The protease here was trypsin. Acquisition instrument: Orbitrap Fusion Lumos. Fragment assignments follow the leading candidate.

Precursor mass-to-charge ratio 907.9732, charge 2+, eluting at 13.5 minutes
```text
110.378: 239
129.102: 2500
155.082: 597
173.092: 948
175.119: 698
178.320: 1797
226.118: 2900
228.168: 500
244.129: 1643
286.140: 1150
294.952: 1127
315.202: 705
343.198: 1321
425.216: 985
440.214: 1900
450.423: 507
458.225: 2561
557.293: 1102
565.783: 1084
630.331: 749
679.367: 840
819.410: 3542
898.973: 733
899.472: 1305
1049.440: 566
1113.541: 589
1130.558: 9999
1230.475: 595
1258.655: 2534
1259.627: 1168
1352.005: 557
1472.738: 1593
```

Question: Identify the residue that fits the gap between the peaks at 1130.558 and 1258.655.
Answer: A gap of 128.097 fits lysine (K), residue mass 128.095.

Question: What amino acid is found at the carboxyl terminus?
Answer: The residue is arginine (R).

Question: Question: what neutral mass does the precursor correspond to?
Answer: A neutral mass of 1813.932 Da follows from (m/z − 1.00728) × 2.

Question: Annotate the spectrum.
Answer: y1+ = 175.119 | y3+ = 425.216 | y6+ = 819.410 | y9+ = 1130.558 | y9++ = 565.783 | y10+ = 1258.655 | y11++ = 679.367 | y12+ = 1472.738 | b2+ = 173.092 | b3+ = 244.129 | b4+ = 343.198 | b5+ = 458.225 | b6+ = 557.293 | y9-NH3+ = 1113.541 | b2-H2O+ = 155.082 | b3-H2O+ = 226.118 | b5-H2O+ = 440.214 | a4+ = 315.202 | prec-H2O++ = 898.973 | internal AVD = 286.140 | prec-H2O++ isotope = 899.472

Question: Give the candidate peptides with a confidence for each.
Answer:
1. ATAVDVKPVDHKEYSR (confidence 99%)

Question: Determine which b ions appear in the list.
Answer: b2, b3, b4, b5 and b6.

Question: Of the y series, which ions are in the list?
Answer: y1, y3, y6, y9, y10, y11 and y12.

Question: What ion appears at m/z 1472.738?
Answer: At m/z 1472.738 the ion is y12+, which denotes the last 12 residues (DVKPVDHKEYSR), charge 1+.